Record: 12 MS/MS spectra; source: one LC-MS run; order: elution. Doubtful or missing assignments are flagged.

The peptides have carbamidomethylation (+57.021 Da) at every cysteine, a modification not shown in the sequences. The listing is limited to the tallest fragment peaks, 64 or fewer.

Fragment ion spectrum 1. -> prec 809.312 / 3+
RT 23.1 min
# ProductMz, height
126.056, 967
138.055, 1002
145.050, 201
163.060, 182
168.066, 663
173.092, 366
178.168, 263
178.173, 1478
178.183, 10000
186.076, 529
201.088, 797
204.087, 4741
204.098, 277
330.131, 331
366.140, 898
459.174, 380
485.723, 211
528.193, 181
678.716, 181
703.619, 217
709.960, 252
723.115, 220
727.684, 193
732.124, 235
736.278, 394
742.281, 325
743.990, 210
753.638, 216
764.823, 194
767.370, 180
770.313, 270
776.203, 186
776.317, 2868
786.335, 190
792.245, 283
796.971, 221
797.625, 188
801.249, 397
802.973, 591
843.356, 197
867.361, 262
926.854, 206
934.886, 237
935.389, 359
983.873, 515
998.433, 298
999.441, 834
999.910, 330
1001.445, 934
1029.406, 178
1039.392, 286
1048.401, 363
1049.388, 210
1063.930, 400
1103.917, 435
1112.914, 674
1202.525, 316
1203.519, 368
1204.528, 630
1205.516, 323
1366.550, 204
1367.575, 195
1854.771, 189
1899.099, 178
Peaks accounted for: a2 at 173.092 | b2 at 201.088 | b3 at 330.131 | b4 at 459.174 | y19+++ at 742.281 | y13-NH3++ at 770.313 | p-H3PO4+++ at 776.317 | p-H2O+++ at 802.973 | y14++ at 843.356 | y15++ at 926.854 | y17-H3PO4++ at 934.886 | y17-H3PO4++ M+1 at 935.389 | y17++ at 983.873 | y18-H2O++ at 1039.392 | y18++ at 1048.401 | y19-H3PO4++ at 1063.930 | y19-H2O++ at 1103.917 | y19++ at 1112.914
Potential peptides: {"AEEEGGS[Phospho]EEEGSDRS[Phospho]PQESKK via the M+1 peak": "30%", "AEEEGGS[Phospho]EEEGSDRSPQES[Phospho]KK via the M+1 peak": "25%", "AEEEGGSEEEGSDRS[Phospho]PQES[Phospho]KK via the M+1 peak": "15%", "AEEEGGS[Phospho]EEEGS[Phospho]DRSPQESKK via the M+1 peak": "5%", "something unlisted": "25%"}
Too few site-determining ions to place the modification firmly.
Precursor neutral mass: 2424.914 Da (M+1 peak)

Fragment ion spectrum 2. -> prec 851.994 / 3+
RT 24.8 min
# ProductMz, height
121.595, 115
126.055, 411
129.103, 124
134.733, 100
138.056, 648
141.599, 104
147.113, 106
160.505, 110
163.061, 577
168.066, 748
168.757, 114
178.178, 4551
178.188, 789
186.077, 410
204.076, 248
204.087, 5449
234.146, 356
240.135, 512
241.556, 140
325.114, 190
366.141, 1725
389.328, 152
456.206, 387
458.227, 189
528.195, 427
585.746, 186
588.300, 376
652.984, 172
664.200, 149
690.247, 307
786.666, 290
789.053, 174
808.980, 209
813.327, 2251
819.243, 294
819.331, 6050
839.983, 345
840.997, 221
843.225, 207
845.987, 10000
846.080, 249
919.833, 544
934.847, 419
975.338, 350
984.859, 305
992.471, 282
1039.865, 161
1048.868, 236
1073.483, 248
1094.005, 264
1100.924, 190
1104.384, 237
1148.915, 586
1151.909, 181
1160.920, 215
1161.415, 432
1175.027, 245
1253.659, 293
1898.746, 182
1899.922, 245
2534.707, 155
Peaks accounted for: y1-H2O at 129.103 | y1 at 147.113 | y2 at 234.146 | b2-H2O at 240.135 | y7++ at 456.206 | b4 at 458.227 | y10++ at 585.746 | y5 at 588.300 | y21+++ at 808.980 | b8-NH3 at 813.327 | p-H3PO4+++ at 819.331 | p-H2O+++ at 845.987 | y16++ at 919.833 | b17-H3PO4++ at 934.847 | y18-H2O++ at 1039.865 | y18++ at 1048.868 | y19-H2O++ at 1104.384 | y20++ at 1148.915 | b20-H2O++ at 1151.909 | b20++ at 1160.920 | b20++ M+1 at 1161.415
Potential peptides: {"EKAEEEGGS[Phospho]EEEGSDRS[Phospho]PQESK": "40%", "EKAEEEGGSEEEGS[Phospho]DRS[Phospho]PQESK": "30%", "something unlisted": "30%"}
Too few site-determining ions to place the modification firmly.
Precursor neutral mass: 2552.960 Da

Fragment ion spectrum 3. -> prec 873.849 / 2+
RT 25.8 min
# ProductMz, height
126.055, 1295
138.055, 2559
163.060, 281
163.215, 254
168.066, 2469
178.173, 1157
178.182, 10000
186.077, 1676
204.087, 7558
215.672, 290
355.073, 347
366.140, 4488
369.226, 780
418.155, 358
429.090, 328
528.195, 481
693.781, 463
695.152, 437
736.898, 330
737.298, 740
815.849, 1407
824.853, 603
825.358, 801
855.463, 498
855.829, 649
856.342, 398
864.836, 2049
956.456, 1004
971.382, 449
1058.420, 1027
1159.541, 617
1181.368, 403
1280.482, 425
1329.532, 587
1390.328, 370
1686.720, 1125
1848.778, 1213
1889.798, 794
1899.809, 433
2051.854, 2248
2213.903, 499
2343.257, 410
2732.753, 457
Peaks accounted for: y3 at 369.226 | b5 at 418.155 | y14++ at 693.781 | y15++ at 737.298 | p-H3PO4++ at 824.853 | p-H3PO4++ M+1 at 825.358 | p-H2O++ at 864.836 | y9 at 971.382 | y10 at 1058.420 | b15-H3PO4 at 1280.482 | y13 at 1329.532
Potential peptides: {"ASDSGPSSSSSSSSS[Phospho]PPR": "50%", "ASDSGPSSSSSSSS[Phospho]SPPR": "10%", "ASDSGPSSSSSSS[Phospho]SSPPR": "10%", "ASDSGPSSSSSS[Phospho]SSSPPR": "5%", "something unlisted": "25%"}
Too few site-determining ions to place the modification firmly.
Precursor neutral mass: 1745.683 Da

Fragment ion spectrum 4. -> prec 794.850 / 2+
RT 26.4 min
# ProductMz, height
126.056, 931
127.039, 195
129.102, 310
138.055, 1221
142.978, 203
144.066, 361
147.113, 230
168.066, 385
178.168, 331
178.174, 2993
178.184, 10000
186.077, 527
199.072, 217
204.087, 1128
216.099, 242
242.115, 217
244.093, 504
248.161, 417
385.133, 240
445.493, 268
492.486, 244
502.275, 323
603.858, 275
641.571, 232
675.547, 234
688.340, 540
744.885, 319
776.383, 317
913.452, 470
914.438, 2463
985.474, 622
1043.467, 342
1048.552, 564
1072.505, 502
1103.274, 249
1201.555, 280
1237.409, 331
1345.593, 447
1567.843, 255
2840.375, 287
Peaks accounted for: a2 at 216.099 | b2 at 244.093 | y4 at 502.275 | y6 at 688.340 | y8 at 914.438 | y9 at 985.474 | y10 at 1072.505 | y11 at 1201.555 | y13 at 1345.593
Potential peptides: {"NEGSESAPEGQ[Deamidated]AQQR": "90%"}
Calculated mass: 1587.6761 Da | Matched intensity: 20% | Precursor neutral mass: 1587.685 Da

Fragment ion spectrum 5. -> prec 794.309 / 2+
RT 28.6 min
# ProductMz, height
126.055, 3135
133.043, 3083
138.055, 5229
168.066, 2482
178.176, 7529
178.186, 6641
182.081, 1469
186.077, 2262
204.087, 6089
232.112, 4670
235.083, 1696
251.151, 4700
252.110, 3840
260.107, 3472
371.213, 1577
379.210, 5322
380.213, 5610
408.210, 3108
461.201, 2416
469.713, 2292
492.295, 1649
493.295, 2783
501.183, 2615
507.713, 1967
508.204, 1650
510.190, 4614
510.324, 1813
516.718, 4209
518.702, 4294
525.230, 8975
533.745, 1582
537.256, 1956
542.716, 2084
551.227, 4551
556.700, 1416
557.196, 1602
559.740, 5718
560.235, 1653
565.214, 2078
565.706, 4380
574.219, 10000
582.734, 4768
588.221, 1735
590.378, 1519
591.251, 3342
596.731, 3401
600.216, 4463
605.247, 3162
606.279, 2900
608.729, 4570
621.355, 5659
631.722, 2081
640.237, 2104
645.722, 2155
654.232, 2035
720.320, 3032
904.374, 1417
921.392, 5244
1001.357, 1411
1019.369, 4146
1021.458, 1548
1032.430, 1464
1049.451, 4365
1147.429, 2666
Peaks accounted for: Imm-C(cam) at 133.043 | y1 at 182.081 | b2-NH3 at 235.083 | b2 at 252.110 | a3 at 380.213 | b3 at 408.210 | b8-H3PO4++ at 461.201 | b8-H2O++ at 501.183 | b8++ at 510.190 | b9-H3PO4++ at 525.230 | b4 at 537.256 | y4-H2O at 551.227 | b9-H2O++ at 565.214 | b9-NH3++ at 565.706 | b9++ at 574.219 | b10-H3PO4++ at 605.247 | b5-H3PO4 at 606.279 | b10-NH3++ at 645.722 | b10++ at 654.232 | b6-H3PO4 at 720.320 | b8-H3PO4 at 921.392 | b8-H2O at 1001.357 | b8 at 1019.369 | b9-H3PO4 at 1049.451 | b9 at 1147.429
Potential peptides: {"NHRES[Phospho]NSNQCVY": "95%"}
Calculated mass: 1586.5933 Da | Matched intensity: 42% | Precursor neutral mass: 1586.603 Da

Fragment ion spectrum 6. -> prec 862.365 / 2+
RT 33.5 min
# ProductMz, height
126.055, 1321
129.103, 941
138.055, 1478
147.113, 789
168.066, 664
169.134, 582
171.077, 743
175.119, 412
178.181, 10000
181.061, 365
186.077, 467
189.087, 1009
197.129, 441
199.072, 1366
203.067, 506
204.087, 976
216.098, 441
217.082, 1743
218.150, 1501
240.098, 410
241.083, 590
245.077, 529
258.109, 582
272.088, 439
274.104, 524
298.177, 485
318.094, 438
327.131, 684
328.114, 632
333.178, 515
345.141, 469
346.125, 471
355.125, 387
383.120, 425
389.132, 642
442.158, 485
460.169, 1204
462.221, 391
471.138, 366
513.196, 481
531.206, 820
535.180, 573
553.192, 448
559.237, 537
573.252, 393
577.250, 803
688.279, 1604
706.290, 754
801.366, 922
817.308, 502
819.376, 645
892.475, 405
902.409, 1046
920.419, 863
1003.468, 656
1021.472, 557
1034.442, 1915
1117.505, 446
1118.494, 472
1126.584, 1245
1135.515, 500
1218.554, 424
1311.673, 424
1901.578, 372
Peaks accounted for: none
Potential peptides: unassigned
Precursor neutral mass: 1722.715 Da

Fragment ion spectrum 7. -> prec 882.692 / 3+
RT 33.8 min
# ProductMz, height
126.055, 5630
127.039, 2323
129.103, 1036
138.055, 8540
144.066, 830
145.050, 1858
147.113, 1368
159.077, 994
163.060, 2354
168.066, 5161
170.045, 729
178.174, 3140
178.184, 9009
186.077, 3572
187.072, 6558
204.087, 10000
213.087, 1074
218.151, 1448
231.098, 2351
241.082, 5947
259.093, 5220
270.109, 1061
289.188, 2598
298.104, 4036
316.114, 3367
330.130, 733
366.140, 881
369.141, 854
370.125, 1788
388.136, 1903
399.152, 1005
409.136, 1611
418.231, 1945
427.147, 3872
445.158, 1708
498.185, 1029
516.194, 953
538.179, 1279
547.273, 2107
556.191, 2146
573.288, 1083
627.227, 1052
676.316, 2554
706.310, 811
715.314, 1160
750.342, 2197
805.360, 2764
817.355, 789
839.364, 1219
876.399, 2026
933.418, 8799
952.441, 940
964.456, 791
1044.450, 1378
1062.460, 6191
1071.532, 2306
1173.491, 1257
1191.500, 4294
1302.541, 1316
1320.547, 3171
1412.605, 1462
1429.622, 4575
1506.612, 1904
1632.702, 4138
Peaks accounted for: y1-H2O at 129.103 | y1 at 147.113 | a2 at 231.098 | b2-H2O at 241.082 | b2 at 259.093 | b3-H2O at 370.125 | b3 at 388.136 | y14 at 1412.605
Potential peptides: {"EEEEEEAEGEAGAGGEEDGEFLGM[Oxidation]K via the M+2 peak": "55%", "something unlisted": "45%"}
Precursor neutral mass: 2645.054 Da (M+2 peak)

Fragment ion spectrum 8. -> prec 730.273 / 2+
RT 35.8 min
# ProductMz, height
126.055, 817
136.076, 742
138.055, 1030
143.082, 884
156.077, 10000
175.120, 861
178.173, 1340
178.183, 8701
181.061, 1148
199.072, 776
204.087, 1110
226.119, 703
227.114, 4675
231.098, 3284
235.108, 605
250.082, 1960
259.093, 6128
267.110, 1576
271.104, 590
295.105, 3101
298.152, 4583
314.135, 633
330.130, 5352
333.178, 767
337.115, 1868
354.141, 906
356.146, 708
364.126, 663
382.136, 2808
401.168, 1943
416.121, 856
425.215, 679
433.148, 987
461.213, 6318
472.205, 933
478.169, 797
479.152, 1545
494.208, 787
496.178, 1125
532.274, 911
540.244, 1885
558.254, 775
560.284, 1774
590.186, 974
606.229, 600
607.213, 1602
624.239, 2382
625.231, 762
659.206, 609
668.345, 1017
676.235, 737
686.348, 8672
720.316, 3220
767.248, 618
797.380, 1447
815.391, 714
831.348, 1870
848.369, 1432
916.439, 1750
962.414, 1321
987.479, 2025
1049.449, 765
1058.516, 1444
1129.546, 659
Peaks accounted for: Imm-Y at 136.076 | y1 at 156.077 | b2-H3PO4 at 199.072 | y2 at 227.114 | y3 at 298.152 | y4 at 461.213 | internal CVYA at 494.208 | y5 at 560.284 | y6 at 720.316 | y7-NH3 at 831.348 | y7 at 848.369 | y8 at 962.414 | y9 at 1049.449
Potential peptides: {"ES[Phospho]NSNQCVYAAH": "90%", "ESNS[Phospho]NQCVYAAH": "5%"}
Too few site-determining ions to place the modification firmly.
Calculated mass: 1458.5235 Da | Matched intensity: 31% | Precursor neutral mass: 1458.531 Da

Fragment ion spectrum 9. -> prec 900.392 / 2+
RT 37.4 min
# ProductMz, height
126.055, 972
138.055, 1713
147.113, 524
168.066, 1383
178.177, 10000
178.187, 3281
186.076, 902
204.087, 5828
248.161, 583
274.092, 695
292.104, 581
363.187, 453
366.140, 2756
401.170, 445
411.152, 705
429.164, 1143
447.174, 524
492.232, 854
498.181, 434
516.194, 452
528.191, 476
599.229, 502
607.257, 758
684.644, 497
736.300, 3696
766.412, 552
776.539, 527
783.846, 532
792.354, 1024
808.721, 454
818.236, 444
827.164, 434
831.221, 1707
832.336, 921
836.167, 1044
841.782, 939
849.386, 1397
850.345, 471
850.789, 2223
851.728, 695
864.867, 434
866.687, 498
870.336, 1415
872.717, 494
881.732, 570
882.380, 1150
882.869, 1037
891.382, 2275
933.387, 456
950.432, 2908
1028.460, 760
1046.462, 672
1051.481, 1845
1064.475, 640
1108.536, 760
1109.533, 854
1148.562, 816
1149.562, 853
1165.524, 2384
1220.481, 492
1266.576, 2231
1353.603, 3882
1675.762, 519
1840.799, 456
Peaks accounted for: y1 at 147.113 | y2 at 248.161 | y3 at 363.187 | b4-H2O at 429.164 | b4 at 447.174 | y4 at 492.232 | b5-H2O at 516.194 | y5 at 607.257 | y6 at 736.300 | y14++ at 792.354 | b8-H2O at 832.336 | y7 at 849.386 | b8 at 850.345 | p-H2O++ at 891.382 | b9-H2O at 933.387 | y8 at 950.432 | b10-H2O at 1046.462 | y9 at 1051.481 | b10 at 1064.475 | y10 at 1165.524 | y11 at 1266.576 | y12 at 1353.603
Potential peptides: {"ESSE[Methyl]STNTTIEDEDTK": "65%", "E[Methyl]SSESTNTTIEDEDTK": "20%"}
Too few site-determining ions to place the modification firmly.
Precursor neutral mass: 1798.769 Da

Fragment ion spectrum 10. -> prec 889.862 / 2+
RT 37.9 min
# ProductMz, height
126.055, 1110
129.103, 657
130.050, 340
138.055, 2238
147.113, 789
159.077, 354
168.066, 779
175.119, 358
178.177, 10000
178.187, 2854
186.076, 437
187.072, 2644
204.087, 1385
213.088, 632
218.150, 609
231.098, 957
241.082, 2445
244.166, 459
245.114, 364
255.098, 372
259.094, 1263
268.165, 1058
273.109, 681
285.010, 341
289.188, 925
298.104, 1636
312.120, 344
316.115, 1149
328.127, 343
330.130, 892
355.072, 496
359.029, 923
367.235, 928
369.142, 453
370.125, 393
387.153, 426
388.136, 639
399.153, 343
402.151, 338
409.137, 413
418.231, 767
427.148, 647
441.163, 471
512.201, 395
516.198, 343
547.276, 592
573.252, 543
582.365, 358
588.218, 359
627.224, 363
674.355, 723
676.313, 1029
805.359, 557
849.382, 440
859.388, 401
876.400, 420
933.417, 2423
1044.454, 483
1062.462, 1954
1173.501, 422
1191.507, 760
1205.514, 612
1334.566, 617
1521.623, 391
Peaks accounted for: y1-H2O at 129.103 | y1 at 147.113 | y2 at 218.150 | a2 at 231.098 | b2-H2O at 241.082 | b2 at 259.094 | y3 at 289.188 | b3-H2O at 298.104 | internal GEE[Methyl]-H2O at 312.120 | b3 at 316.115 | internal GEE[Methyl] at 330.130 | internal EEE-H2O at 370.125 | internal EEGA at 387.153 | internal EEE at 388.136 | internal EE[Methyl]E at 402.151 | y4 at 418.231 | b4-H2O at 427.148 | y5 at 547.276 | b5 at 588.218 | y6 at 676.313 | y7 at 805.359 | y8 at 876.400 | y9 at 933.417 | y10-H2O at 1044.454 | y10 at 1062.462 | y11-H2O at 1173.501 | y11 at 1191.507 | y12 at 1334.566
Potential peptides: {"EEGEE[Methyl]EEGAEEEEAAK": "85%", "something unlisted": "15%"}
Calculated mass: 1777.7014 Da | Matched intensity: 41% | Source protein: Neurofilament light polypeptide (Nefl, P08551) | Precursor neutral mass: 1777.709 Da

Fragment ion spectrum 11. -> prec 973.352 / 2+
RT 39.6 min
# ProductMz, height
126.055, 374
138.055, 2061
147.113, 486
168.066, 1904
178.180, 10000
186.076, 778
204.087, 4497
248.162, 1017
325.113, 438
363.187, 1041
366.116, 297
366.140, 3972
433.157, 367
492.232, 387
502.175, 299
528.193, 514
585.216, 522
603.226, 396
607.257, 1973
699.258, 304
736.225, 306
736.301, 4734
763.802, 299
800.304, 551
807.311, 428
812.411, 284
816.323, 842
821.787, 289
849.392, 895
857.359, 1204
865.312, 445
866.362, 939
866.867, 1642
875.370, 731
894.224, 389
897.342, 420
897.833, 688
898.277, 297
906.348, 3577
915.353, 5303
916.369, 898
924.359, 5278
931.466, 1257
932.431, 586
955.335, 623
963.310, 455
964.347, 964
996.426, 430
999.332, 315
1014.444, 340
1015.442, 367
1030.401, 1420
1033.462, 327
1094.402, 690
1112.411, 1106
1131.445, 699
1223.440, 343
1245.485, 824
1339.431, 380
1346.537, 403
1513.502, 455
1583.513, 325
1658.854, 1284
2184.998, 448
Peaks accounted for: y1 at 147.113 | y2 at 248.162 | y3 at 363.187 | b4 at 433.157 | y4 at 492.232 | b5-H3PO4 at 502.175 | b6-H3PO4 at 603.226 | y5 at 607.257 | y6 at 736.301 | y14-H3PO4++ at 816.323 | y13++ at 821.787 | y7 at 849.392 | y14++ at 865.312 | b8-H2O at 898.277 | p-H3PO4++ at 924.359 | y8-H3PO4 at 932.431 | p-H2O++ at 964.347 | b9-H3PO4 at 999.332 | y8 at 1030.401 | y9-H3PO4 at 1033.462 | b10-H3PO4 at 1112.411 | y9 at 1131.445 | y10 at 1245.485 | b11 at 1339.431 | y11 at 1346.537 | b13 at 1583.513
Potential peptides: {"ESSES[Phospho]TNTT[Phospho]IEDEDTK": "90%"}
Calculated mass: 1944.6762 Da | Matched intensity: 34% | Precursor neutral mass: 1944.689 Da

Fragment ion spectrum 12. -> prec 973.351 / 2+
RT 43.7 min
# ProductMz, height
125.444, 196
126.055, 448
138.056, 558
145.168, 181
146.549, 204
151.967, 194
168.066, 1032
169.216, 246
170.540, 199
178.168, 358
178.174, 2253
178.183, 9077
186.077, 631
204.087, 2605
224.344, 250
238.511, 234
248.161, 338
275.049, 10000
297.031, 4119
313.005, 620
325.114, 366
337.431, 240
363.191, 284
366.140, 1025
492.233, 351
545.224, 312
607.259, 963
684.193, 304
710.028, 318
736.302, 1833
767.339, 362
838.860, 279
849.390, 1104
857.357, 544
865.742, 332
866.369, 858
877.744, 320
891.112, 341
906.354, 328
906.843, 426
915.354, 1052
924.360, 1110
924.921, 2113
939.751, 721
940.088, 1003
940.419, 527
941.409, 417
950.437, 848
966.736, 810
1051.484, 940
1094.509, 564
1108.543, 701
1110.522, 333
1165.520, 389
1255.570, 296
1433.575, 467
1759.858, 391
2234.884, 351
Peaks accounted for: y2 at 248.161 | y3 at 363.191 | y4 at 492.233 | y5 at 607.259 | y6 at 736.302 | y7 at 849.390 | p-H3PO4++ at 924.360 | y8 at 950.437 | y9 at 1051.484 | y10 at 1165.520 | y12 at 1433.575
Potential peptides: {"ES[Phospho]SES[Phospho]TNTTIEDEDTK": "35%", "ESS[Phospho]ES[Phospho]TNTTIEDEDTK": "25%", "ES[Phospho]SEST[Phospho]NTTIEDEDTK": "10%", "ESS[Phospho]EST[Phospho]NTTIEDEDTK": "10%", "something unlisted": "20%"}
Too few site-determining ions to place the modification firmly.
Precursor neutral mass: 1944.687 Da

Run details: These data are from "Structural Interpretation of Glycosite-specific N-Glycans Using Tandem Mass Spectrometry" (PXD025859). The study develops StrucGP, an algorithm for interpreting site-specific N-glycan structures on intact glycopeptides from tandem mass spectra. Intact glycopeptides from mouse brain, Drosophila cells and a mixture of four standard glycoproteins were analysed, using different combinations of desalting and enrichment columns and exoglycosidase digestions (sialidase, fucosidase, hexosaminidase, galactosidase) to validate the structure assignments. Conditions of this sample: organism: Mus musculus; material: brain; treatment: fucosidase. The digesting enzyme was trypsin. The instrument was Orbitrap Fusion Lumos, and the fragmentation method was HCD.